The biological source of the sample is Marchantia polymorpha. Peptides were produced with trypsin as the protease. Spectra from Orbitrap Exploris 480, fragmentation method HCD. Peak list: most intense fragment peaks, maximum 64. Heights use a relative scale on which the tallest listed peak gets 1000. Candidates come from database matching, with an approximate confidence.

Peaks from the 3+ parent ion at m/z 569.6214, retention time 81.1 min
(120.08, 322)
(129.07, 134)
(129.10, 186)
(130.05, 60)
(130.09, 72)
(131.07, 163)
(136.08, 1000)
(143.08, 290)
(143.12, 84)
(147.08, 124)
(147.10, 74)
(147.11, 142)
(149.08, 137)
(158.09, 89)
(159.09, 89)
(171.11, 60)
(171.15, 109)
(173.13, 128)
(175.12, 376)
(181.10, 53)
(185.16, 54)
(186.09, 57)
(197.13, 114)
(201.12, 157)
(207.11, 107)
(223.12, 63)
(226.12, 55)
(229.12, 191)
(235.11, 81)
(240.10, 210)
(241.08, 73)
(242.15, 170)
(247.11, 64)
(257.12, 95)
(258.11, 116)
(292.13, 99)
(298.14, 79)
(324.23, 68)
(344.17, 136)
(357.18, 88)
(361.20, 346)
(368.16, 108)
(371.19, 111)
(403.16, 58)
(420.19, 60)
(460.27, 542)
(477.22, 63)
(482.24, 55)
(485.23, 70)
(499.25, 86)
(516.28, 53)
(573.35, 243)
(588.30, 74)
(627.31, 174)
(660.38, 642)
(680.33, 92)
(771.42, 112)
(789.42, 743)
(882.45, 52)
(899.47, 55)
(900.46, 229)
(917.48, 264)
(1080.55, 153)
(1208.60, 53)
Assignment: AAVEQQYQESLVWR (99%)
Modifications: none | Molecular formula: C76H115N21O24 | Bonds covered: 12 of 13 | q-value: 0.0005 | Order not fixed by the main ion series: none
Annotation: 175.12 [y1], 361.20 [y2], 460.27 [y3], 573.35 [y4], 660.38 [y5], 789.42 [y6], 917.48 [y7], 1080.55 [y8], 1208.60 [y9], 143.08 [b2], 242.15 [b3], 371.19 [b4], 499.25 [b5], 627.31 [b6], 158.09 [y1-NH3], 344.17 [y2-NH3], 771.42 [y6-H2O], 899.47 [y7-H2O], 900.46 [y7-NH3], 143.12 [AV-CO internal], 171.11 [AV internal], 173.13 [SL-CO internal], 201.12 [SL internal], 229.12 [VE internal], 240.10 [EQ-H2O internal], 257.12 [QQ internal], 258.11 [EQ internal], 292.13 [QY internal], 357.18 [VEQ internal], 420.19 [QQY internal], 485.23 [VEQQ internal], 136.08 [imm. Y], 159.09 [imm. W]